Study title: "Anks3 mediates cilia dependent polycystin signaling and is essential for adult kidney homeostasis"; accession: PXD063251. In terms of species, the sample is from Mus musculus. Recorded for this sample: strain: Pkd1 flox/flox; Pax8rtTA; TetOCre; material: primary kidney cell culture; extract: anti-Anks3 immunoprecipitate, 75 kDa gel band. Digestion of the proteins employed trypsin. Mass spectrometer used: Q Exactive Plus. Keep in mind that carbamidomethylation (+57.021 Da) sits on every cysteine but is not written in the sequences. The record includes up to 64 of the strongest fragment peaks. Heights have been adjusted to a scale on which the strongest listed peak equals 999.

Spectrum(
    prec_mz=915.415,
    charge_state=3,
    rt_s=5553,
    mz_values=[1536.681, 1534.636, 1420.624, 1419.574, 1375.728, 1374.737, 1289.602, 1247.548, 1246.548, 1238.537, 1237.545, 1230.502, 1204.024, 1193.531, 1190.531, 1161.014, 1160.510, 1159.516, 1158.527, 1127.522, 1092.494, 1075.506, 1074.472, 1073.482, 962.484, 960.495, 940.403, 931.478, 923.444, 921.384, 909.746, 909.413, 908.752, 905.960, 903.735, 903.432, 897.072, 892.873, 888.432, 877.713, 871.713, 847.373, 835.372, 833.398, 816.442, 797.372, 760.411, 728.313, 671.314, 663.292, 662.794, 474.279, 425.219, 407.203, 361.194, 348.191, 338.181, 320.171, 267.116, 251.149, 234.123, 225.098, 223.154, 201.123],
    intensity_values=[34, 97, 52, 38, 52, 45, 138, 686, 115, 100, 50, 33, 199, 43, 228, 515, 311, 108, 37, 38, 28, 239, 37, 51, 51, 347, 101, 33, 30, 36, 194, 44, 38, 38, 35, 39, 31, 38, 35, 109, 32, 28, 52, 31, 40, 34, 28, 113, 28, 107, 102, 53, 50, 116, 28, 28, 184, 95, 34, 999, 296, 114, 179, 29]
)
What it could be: unidentified
Observed mass: 2743.223 Da